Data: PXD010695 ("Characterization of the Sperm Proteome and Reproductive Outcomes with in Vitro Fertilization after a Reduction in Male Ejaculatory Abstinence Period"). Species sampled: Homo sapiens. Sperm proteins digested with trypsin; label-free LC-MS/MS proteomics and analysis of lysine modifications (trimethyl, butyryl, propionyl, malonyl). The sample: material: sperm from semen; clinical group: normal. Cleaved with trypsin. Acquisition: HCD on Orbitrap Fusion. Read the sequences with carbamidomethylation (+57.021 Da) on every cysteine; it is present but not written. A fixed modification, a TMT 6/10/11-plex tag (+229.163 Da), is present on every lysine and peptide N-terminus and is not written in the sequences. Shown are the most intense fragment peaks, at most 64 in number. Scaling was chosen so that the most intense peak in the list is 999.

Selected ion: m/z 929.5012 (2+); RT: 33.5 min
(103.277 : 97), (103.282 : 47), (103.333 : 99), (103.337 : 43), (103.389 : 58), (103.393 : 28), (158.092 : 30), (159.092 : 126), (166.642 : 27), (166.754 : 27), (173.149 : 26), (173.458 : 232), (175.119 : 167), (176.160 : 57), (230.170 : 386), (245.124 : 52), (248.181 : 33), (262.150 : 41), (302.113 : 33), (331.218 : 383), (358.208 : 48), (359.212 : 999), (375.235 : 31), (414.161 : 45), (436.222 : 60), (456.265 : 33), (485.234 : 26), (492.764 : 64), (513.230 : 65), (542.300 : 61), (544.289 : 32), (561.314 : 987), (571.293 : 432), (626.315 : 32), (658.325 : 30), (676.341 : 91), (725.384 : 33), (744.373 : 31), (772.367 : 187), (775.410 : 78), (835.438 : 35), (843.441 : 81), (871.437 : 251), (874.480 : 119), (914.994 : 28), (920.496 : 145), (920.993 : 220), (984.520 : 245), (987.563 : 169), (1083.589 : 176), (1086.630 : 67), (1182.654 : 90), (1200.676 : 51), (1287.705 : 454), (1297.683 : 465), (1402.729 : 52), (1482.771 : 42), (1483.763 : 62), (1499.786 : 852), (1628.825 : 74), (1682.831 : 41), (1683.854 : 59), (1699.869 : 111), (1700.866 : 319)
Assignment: EPDSNVIVVDWLSR, 99%
PTMs: only the fixed ones
Molecular formula: C80[13C]4H133N20[15N]O26
Error: +2.3 ppm
From protein: Lipoprotein lipase (LPL, P06858)
Species: Homo sapiens
Precursor neutral mass: 1856.988 Da
Order not fixed by the main ion series: none
Fragment ions: {"158.092": "y1-NH3", "159.092": "Imm-W", "175.119": "y1", "230.170": "tag ion", "245.124": "y2-NH3", "262.150": "y2", "302.113": "DW internal", "331.218": "a1", "358.208": "y3-NH3", "359.212": "b1", "375.235": "y3", "414.161": "PDSN internal", "456.265": "b2", "513.230": "PDSNV internal", "544.289": "y4-NH3", "561.314": "y4", "571.293": "b3", "626.315": "PDSNVI internal", "658.325": "b4", "676.341": "y5", "744.373": "a5", "772.367": "b5", "775.410": "y6", "843.441": "a6", "871.437": "b6", "874.480": "y7", "920.496": "precursor-H2O 2+", "920.993": "precursor-NH3 2+", "984.520": "b7", "987.563": "y8", "1083.589": "b8", "1086.630": "y9", "1182.654": "b9", "1200.676": "y10", "1287.705": "y11", "1297.683": "b10", "1402.729": "y12", "1482.771": "y13-NH3", "1483.763": "b11", "1499.786": "y13"}